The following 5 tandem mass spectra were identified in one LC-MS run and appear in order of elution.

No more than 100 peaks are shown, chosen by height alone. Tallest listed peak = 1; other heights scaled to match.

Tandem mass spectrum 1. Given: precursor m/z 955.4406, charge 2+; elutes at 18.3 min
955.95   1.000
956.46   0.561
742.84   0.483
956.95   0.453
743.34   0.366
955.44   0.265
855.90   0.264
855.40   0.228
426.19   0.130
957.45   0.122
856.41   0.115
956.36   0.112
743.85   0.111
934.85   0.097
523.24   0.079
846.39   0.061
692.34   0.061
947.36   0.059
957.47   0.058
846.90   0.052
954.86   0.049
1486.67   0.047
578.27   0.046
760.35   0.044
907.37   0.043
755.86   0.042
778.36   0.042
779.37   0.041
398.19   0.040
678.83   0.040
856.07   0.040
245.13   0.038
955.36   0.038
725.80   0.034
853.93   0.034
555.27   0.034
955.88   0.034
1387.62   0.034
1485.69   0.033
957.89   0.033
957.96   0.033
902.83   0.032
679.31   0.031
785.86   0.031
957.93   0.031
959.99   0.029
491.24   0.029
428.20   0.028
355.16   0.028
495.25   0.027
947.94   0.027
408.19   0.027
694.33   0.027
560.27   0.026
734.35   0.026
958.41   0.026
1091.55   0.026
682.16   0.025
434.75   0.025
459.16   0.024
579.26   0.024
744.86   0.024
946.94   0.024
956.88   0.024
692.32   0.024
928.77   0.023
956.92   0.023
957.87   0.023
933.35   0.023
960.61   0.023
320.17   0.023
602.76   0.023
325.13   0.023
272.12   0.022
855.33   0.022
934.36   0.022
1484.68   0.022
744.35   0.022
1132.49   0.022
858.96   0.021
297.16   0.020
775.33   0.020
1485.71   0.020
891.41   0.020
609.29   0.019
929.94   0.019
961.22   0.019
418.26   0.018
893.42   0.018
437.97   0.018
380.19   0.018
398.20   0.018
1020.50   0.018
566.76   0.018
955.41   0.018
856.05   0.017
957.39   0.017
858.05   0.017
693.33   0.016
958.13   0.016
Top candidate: EAPGAPPGTPASAAEDTASGR, probability 0.90
Modifications: none
Molecular formula: C78H124N24O32
Monoisotopic mass: 1908.8813 Da
Precursor error: -7.7 ppm
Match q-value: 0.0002
Ions assigned: y5 (491.24); y12 (1132.49); y12++ (566.76); y15 (1387.62); y15++ (694.33); y16 (1484.68); y16++ (742.84); y19++ (855.40); b4 (355.16); b5 (426.19); b6 (523.24); b9 (778.36); y16-NH3++ (734.35); y19-H2O++ (846.39); b5-H2O (408.19); b9-H2O (760.35); a6 (495.25); parent-NH3++ (946.94); parent++ (955.44); y16++ M+1 (743.34); y16++ M+2 (743.85); y16++ M+3 (744.35); b9 M+1 (779.37); y19-H2O++ M+1 (846.90); y19++ M+1 (855.90); y19++ M+2 (856.41); y16 M+1 (1485.69)

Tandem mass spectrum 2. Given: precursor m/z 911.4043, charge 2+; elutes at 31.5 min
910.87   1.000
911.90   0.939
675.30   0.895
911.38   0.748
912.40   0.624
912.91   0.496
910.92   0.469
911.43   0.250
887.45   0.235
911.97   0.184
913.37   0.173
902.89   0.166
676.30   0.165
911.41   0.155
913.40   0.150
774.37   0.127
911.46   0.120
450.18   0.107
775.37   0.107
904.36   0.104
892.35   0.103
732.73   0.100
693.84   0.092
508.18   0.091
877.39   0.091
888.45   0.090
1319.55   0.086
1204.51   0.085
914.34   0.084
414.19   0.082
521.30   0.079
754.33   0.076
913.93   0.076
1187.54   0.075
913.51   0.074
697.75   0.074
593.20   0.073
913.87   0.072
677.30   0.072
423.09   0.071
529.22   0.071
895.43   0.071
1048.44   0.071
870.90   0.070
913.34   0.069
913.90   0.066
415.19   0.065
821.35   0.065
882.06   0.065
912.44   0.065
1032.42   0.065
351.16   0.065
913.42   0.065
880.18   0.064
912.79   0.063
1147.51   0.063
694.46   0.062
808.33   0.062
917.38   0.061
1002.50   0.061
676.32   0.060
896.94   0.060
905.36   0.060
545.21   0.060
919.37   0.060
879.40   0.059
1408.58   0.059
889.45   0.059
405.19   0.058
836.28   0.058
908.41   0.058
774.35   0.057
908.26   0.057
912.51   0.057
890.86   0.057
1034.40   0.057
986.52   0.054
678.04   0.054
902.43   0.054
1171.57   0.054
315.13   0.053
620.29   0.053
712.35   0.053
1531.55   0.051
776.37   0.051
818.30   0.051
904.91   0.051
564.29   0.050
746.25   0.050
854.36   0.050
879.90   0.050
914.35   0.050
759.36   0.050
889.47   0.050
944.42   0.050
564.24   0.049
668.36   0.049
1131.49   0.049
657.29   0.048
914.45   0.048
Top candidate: ANEVDC[Carbamidomethyl]M[Oxidation]VLVGDVNDR, probability 0.90
Modifications: carbamidomethylation on C6 and oxidation on M7
Molecular formula: C72H120N22O29S2
Monoisotopic mass: 1820.8033 Da
Precursor error: -5.1 ppm
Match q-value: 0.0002
Ions assigned: y6 (675.30); y7 (774.37); y8 (887.45); y9 (986.52); y12 (1408.58); y13++ (754.33); b3 (315.13); b5 (529.22); b7 (836.28); b9 (1048.44); b10 (1147.51); b11 (1204.51); b12 (1319.55); y6-H2O (657.29); parent-CH4SO++ (879.40); parent-NH3++ (902.89); int. DC[Carbamidomethyl]M[Oxidation] (423.09); y7 M+1 (775.37); y7 M+2 (776.37); parent-CH4SO++ M+1 (879.90); y8 M+1 (888.45); y8 M+2 (889.45)

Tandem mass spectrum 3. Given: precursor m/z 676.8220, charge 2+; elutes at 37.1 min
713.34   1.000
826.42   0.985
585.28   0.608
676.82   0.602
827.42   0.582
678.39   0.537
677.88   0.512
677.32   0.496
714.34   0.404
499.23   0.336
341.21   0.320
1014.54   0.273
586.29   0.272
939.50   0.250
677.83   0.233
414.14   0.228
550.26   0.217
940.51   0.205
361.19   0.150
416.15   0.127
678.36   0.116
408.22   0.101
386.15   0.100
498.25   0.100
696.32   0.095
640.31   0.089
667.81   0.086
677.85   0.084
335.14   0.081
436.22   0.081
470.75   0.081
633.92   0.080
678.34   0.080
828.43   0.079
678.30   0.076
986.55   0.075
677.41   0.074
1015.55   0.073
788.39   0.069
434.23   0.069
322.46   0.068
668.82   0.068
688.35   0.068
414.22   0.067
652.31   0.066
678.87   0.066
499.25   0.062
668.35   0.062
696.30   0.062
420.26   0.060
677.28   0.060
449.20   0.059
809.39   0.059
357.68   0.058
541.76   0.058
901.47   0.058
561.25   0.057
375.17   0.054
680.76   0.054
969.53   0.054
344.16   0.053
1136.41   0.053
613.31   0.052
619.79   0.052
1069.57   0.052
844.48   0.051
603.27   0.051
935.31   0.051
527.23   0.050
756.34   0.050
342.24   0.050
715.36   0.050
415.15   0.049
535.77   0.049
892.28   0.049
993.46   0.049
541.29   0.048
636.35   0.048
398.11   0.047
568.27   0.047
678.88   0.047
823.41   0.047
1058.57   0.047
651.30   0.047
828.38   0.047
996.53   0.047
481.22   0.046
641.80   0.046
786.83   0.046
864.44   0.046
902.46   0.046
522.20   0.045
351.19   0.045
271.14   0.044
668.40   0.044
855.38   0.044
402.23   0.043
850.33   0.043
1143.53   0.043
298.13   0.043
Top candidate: [Gln->pyro-Glu]-QAAC[Carbamidomethyl]IIQSHWR, probability 0.99
Modifications: cyclisation to pyroglutamate on the N-terminus and carbamidomethylation on C4
Molecular formula: C59H89N19O16S
Monoisotopic mass: 1351.6455 Da
Precursor error: -11.9 ppm
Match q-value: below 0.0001
Ions assigned: y2 (361.19); y3 (498.25); y4 (585.28); y5 (713.34); y6 (826.42); y7 (939.50); b4 (414.14); b5 (527.23); b6 (640.31); y2-NH3 (344.16); y5-NH3 (696.30); y6-NH3 (809.39); y8-NH3++ (541.76); a5 (499.23); parent-H2O++ (667.81); parent++ (676.82); y4 M+1 (586.29); parent++ M+1 (677.32); parent++ M+2 (677.83); y5 M+1 (714.34); y6 M+1 (827.42); y6 M+2 (828.43); y7 M+1 (940.51)

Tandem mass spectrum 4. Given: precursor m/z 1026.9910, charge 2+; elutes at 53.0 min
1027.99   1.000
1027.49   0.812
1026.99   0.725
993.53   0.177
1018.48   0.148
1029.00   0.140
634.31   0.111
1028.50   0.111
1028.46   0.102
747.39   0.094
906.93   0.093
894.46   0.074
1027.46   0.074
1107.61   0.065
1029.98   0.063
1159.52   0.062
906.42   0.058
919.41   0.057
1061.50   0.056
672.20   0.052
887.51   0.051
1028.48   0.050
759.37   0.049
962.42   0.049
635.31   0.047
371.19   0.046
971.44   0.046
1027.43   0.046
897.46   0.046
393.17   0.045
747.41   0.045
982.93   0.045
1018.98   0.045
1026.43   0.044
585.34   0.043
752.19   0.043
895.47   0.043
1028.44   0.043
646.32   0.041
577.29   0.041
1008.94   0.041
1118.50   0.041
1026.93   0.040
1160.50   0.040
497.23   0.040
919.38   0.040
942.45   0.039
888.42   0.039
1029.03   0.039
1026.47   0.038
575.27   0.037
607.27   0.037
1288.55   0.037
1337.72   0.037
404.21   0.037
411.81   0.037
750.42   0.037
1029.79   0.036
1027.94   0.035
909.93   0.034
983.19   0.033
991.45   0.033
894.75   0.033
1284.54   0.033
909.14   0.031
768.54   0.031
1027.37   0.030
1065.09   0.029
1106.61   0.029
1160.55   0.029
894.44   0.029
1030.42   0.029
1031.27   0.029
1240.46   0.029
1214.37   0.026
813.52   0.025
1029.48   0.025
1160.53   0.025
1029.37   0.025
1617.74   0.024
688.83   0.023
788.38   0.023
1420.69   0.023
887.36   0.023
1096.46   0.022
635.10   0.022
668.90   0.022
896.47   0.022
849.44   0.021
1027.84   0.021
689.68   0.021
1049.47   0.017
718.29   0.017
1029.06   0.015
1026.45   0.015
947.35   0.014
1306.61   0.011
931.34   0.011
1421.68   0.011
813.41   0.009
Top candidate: LQEGC[Carbamidomethyl]EETLVFIETGTAR, probability 0.90
Modifications: carbamidomethylation on C5
Molecular formula: C87H141N23O32S
Monoisotopic mass: 2051.9834 Da
Precursor error: -7.8 ppm
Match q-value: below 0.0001
Ions assigned: y4 (404.21); y6 (634.31); y7 (747.39); y8 (894.46); y9 (993.53); y10 (1106.61); y16++ (906.42); b3 (371.19); b10 (1159.52); parent-NH3++ (1018.48); parent++ (1026.99); y6 M+1 (635.31); parent-NH3++ M+1 (1018.98); b10 M+1 (1160.53)

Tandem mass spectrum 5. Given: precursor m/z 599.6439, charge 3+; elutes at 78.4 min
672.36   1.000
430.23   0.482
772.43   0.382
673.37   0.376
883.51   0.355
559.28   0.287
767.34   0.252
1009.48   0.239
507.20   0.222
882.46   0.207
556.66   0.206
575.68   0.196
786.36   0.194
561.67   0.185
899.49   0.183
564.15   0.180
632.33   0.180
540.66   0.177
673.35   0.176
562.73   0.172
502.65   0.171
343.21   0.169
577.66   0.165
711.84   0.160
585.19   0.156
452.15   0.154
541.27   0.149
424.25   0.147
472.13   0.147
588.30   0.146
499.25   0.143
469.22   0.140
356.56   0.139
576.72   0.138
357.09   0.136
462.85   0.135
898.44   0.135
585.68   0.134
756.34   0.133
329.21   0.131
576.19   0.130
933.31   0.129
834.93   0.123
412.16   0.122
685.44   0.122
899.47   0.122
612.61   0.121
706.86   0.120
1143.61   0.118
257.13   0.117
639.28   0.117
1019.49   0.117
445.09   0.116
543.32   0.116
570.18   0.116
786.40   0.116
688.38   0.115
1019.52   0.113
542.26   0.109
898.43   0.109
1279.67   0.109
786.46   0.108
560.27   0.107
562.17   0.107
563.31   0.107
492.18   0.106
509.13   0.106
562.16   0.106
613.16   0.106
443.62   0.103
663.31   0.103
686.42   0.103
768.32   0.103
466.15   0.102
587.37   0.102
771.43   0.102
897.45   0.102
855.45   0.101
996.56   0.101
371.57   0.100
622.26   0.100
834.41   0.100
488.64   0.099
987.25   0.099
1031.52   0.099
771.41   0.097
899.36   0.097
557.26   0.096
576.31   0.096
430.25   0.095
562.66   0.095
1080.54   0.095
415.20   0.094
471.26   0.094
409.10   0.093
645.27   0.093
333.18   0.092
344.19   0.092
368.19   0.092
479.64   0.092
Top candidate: QPPWEFLQVLEPGTR, probability 0.99
Modifications: none
Molecular formula: C84H125N21O23
Monoisotopic mass: 1795.9257 Da
Precursor error: -8.8 ppm
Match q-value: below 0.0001
Ions assigned: y3 (333.18); y4 (430.25); y5 (559.28); y6 (672.36); y7 (771.43); y8 (899.49); y13++ (786.40); y14++ (834.93); b7 (898.44); y5-H2O (541.27); y5-NH3 (542.26); y8-NH3 (882.46); b6-H2O (767.34); b6-NH3 (768.32); b8-NH3 (1009.48)

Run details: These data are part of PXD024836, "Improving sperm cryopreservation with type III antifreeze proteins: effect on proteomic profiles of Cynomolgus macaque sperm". Conditions of this sample: organism: Macaca fascicularis; material: sperm. enzyme=trypsin. Data were collected on timsTOF Pro.